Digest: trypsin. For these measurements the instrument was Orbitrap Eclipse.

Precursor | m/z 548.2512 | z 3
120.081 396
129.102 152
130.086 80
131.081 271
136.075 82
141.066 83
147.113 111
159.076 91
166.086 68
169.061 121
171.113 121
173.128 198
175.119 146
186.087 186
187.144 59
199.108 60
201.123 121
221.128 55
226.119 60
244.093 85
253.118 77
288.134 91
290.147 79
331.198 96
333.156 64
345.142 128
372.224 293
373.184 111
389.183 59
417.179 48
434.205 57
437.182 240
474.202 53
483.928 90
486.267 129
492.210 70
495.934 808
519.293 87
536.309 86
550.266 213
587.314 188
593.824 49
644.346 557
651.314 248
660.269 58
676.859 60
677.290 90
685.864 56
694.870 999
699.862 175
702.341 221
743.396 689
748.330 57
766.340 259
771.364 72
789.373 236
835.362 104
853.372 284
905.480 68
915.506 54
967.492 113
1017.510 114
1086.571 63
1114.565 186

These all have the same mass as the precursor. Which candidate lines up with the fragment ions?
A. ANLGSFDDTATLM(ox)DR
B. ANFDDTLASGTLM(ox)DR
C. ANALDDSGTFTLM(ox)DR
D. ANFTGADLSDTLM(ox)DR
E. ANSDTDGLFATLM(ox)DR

Final answer: D, ANFTGADLSDTLM(ox)DR.

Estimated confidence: 99%
Peak labels: immonium F 120.081; b(2)-NH3 169.061; y(1) 175.119; b(2) 186.087; GAD internal 244.093; y(2) 290.147; b(3) 333.156; TGAD internal 345.142; y(3)-CH4SO 373.184; b(4)-NH3 417.179; b(4) 434.205; y(3) 437.182; b(5)-NH3 474.202; y(4)-CH4SO 486.267; y(4) 550.266; y(5)-CH4SO 587.314; y(5) 651.314; b(7)-NH3 660.269; b(7) 677.290; y(6)-CH4SO 702.341; y(6)-H2O 748.330; y(6) 766.340; y(7)-CH4SO 789.373; y(7)-H2O 835.362; y(7) 853.372